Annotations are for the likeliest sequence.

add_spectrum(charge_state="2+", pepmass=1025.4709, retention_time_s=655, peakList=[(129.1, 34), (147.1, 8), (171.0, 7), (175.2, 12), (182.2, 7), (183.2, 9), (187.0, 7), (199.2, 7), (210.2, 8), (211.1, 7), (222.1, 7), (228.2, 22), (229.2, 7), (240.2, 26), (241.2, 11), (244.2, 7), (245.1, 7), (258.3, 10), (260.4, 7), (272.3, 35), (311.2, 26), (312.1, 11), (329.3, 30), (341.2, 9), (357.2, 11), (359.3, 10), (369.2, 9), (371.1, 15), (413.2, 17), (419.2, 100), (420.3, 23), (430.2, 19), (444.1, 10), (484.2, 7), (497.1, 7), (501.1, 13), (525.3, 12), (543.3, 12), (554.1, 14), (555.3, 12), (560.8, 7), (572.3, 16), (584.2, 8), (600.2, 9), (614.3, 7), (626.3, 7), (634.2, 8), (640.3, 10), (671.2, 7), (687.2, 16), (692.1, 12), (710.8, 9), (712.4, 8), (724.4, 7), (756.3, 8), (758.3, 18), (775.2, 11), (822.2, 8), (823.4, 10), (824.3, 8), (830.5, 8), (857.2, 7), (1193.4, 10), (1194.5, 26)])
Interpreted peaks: 175.2 (y1), 272.3 (y2), 419.2 (y3), 823.4 (y7), 1193.4 (y10), 258.3 (b2), 329.3 (b3), 572.3 (b5), 687.2 (b6), 758.3 (b7), 857.2 (b8), 614.3 (b11²⁺), 240.2 (b2-H2O), 311.2 (b3-H2O), 554.1 (b5-H2O), 555.3 (b5-NH3), 420.3 (y3 13C)
Proposed peptide: EKANEDAVPLC[+57.0215]MSADFPR (very strong, 99%)
Mods: carbamidomethylation on C11; Monoisotopic mass: 2048.9296 Da; Share of listed intensity explained: 43%; Bonds covered: 10 of 17; Order not fixed by the main ion series: E1-K2, N4-E5, P9-C11, M12-D15

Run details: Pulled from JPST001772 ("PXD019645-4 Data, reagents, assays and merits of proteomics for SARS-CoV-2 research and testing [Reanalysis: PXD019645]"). Spectral libraries for DIA and PRM assays of viral proteins were also generated. Digestion: trypsin. Instrument of acquisition: Orbitrap Fusion Lumos. Fragment m/z values are accurate only to about 0.5.